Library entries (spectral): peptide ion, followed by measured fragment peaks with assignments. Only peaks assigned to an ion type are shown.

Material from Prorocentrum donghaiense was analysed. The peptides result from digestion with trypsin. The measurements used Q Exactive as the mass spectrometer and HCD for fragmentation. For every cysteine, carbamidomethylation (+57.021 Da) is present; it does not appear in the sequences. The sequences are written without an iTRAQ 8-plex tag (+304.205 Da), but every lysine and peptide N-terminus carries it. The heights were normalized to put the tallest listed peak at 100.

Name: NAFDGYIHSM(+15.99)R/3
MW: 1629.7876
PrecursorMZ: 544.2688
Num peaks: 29
110.071 97 imm. H
112.087 5 imm. R-NH3
136.076 100 imm. Y
158.092 6 y(1)-NH3
175.118 26 y(1)
225.099 8 internal HS
241.626 25 y(4)-CH4SO++
251.149 5 internal IH
263.102 7 internal FD
264.620 7 y(4)-H2O++
273.626 17 y(4)++
305.209 20 intact tag
345.187 38 y(3)-CH4SO
391.258 5 a(1)
409.186 7 y(3)
419.250 91 b(1)
462.293 24 a(2)
482.248 69 y(4)-CH4SO
490.289 80 b(2)
546.243 28 y(4)
595.332 35 y(5)-CH4SO
659.326 6 y(5)
752.380 20 b(4)
809.398 34 b(5)
815.412 8 y(7)-CH4SO
879.415 8 y(7)
930.439 18 y(8)-CH4SO
944.474 9 a(6)
972.467 10 b(6)
Estimated confidence: confident

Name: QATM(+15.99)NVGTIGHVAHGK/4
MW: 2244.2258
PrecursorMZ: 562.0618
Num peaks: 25
101.071 7 imm. Q
110.071 80 imm. H
195.087 21 internal GH
237.134 5 internal HV
262.085 14 internal M(+15.99)N
305.208 29 intact tag
308.171 12 internal IGH
405.270 19 a(1)
433.267 100 b(1)
451.315 26 y(1)
476.309 6 a(2)
504.306 38 b(2)
505.297 30 y(7)++
508.337 55 y(2)
587.343 29 b(3)-H2O
605.354 18 b(3)
631.866 6 y(10)-H2O++
640.866 33 y(10)++
645.395 35 y(3)
716.434 49 y(4)
752.392 13 b(4)
802.428 14 b(5)-CH4SO
815.498 13 y(5)
866.426 16 b(5)
1009.591 7 y(7)
Estimated confidence: confident

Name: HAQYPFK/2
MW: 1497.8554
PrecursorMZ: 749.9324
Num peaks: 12
110.071 32 imm. H
305.208 58 intact tag
414.272 51 a(1)
442.268 84 b(1)
451.314 100 y(1)
485.311 9 a(2)
513.304 27 b(2)
641.360 62 b(3)
695.434 70 y(3)
804.418 42 b(4)
858.496 12 y(4)
1057.581 10 y(6)
Estimated confidence: probable

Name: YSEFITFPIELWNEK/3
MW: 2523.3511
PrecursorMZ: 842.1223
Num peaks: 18
136.076 37 imm. Y
159.092 97 imm. W
305.212 49 intact tag
340.186 64 internal PIE
451.315 100 y(1)
468.275 45 b(1)
580.358 26 y(2)
684.346 82 b(3)
694.402 41 y(3)
803.423 15 a(4)
831.415 87 b(4)
880.486 50 y(4)
944.505 46 b(5)
1027.533 80 b(6)-H2O
1045.546 16 b(6)
1122.601 12 y(6)
1174.604 13 b(7)-H2O
1192.612 27 b(7)
Estimated confidence: confident